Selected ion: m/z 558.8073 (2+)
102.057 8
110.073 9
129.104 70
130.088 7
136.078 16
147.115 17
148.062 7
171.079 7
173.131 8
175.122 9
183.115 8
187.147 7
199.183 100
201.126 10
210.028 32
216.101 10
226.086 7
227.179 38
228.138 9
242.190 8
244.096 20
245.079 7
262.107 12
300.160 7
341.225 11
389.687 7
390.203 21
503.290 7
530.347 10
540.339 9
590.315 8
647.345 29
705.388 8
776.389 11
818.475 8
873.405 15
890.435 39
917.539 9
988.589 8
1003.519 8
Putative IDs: {"LLNEGSLKNE": "99%"}
Mods: none
Formula: C47H81N13O18
Precursor mass error: +15.9 ppm
Explained intensity: 59%
Bonds covered: 8 of 9
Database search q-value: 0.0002
Protein: MarR family transcriptional regulator (BTBSAS_110052, A0A1D2KYV2)
Location: 135-144
Order not shown by the fragments: G5-S6
Peak labels:
102.057 8 [Imm-E]
110.073 9 [?]
129.104 70 [?]
130.088 7 [?]
136.078 16 [?]
147.115 17 [?]
148.062 7 [y1]
171.079 7 [?]
173.131 8 [internal-SL-CO]
175.122 9 [?]
183.115 8 [internal-SL-H2O]
187.147 7 [?]
199.183 100 [a2]
201.126 10 [internal-SL]
210.028 32 [?]
216.101 10 [?]
226.086 7 [?]
227.179 38 [b2]
228.138 9 [internal-LN]
242.190 8 [internal-LK]
244.096 20 [y2-H2O]
245.079 7 [y2-NH3]
262.107 12 [y2]
300.160 7 [?]
341.225 11 [b3]
389.687 7 [?]
390.203 21 [y3]
503.290 7 [y4]
530.347 10 [?]
540.339 9 [?]
590.315 8 [?]
647.345 29 [y6]
705.388 8 [?]
776.389 11 [y7]
818.475 8 [?]
873.405 15 [y8-NH3]
890.435 39 [y8]
917.539 9 [?]
988.589 8 [?]
1003.519 8 [y9]

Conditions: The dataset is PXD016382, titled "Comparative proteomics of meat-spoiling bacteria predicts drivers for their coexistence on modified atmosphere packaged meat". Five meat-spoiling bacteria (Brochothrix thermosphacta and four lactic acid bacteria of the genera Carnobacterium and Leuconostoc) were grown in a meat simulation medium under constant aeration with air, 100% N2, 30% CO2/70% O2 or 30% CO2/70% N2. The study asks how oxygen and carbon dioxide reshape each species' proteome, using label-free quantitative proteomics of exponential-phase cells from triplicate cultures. Sample conditions: material: bacterial cells; medium: meat simulation medium; time: exponential growth phase. Proteolysis was carried out with trypsin. Mass spectrometer: Q Exactive HF-X. Fragmentation method: HCD.